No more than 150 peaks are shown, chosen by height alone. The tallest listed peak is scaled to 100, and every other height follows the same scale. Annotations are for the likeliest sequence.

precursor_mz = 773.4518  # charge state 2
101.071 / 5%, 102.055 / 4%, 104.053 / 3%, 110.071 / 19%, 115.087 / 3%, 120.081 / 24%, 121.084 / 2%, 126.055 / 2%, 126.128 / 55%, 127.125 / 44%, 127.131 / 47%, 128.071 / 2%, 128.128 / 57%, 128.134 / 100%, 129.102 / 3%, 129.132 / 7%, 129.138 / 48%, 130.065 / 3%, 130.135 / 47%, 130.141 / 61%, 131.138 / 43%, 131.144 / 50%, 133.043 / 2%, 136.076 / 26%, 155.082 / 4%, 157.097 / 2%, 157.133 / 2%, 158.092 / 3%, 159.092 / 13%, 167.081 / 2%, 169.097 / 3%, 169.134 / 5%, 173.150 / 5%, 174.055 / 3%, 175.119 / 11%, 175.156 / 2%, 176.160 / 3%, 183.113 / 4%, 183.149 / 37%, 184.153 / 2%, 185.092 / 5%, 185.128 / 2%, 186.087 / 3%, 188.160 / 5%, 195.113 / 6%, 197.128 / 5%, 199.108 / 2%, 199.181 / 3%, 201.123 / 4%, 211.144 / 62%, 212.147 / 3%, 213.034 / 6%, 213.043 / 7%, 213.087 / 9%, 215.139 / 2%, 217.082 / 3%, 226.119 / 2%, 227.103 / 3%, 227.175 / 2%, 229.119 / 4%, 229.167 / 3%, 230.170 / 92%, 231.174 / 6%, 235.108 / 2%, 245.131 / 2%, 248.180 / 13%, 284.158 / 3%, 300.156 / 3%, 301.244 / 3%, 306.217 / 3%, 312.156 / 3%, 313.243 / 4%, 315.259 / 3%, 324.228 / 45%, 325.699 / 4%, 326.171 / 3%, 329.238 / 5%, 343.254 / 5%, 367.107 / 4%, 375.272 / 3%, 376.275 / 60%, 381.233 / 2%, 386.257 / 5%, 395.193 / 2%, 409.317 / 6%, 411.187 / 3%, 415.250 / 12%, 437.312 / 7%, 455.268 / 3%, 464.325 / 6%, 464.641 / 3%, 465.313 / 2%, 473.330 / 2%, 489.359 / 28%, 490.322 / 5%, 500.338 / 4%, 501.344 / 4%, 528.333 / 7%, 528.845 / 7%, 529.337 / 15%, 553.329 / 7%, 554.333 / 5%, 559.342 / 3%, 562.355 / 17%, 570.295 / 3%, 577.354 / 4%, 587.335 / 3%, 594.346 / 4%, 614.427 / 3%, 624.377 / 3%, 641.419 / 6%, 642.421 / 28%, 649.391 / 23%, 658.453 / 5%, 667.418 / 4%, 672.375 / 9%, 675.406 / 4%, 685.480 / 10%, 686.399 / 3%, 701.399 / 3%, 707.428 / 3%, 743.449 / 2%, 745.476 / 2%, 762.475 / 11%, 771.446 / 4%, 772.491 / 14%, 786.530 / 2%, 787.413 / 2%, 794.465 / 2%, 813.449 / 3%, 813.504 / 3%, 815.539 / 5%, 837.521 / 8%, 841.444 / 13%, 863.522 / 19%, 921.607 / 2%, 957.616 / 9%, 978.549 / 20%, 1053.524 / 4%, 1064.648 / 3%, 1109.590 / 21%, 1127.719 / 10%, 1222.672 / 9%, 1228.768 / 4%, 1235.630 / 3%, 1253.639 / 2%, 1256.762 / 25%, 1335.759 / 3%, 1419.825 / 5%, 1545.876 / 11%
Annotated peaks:
- 128.134: tag reporter
- 230.170: intact tag
- 211.144: b2
- 130.141: tag reporter
- 376.275: y1
- 128.128: tag reporter
- 126.128: tag reporter
- 131.144: tag reporter
- 129.138: tag reporter
- 127.131: tag reporter
- 130.135: tag reporter
- 324.228: b3
- 127.125: tag reporter
- 131.138: tag reporter
- 183.149: a2
- 489.359: y2
- 649.391: y3
- 1109.590: y7
- 978.549: y6
- 863.522: y5
- 762.475: y4
- 1222.672: y8
- 437.312: b4
- 129.132: tag reporter
- 409.317: a4
- 231.174: intact tag 13C
- 455.268: internal PLLM
- 104.053: immonium M
- 306.217: b3-H2O
- 1335.759: y9
- 570.295: internal PLLMD
- 212.147: b2 13C
- 133.043: immonium C(cam)
- 184.153: a2 13C
First choice: LPLLMDTLC(cam)LK(tmt) (confidence 99%)
Molecular formula: C67[13C]4H125N14[15N]O18S2; Precursor mass error: +1.1 ppm; Share of listed intensity explained: 62%; Bonds covered: 9 of 10; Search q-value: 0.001; Source protein: Rho guanine nucleotide exchange factor 16 (ARHGEF16, Q5VV41); Organism: Homo sapiens; Stretches of unproven order: L1-P2

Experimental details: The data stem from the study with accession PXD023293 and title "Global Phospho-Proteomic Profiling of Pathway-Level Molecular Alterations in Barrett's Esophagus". organism=Homo sapiens. Conditions of this sample: material: esophageal biopsy; multiplexed: Barrett's esophagus, paired adjacent normal and non-Barrett's control biopsies. Peptides were generated by digestion with trypsin. Acquisition was done on Q Exactive HF-X. Fragment peaks have been charge-reduced to 1+ wherever their charge could be determined.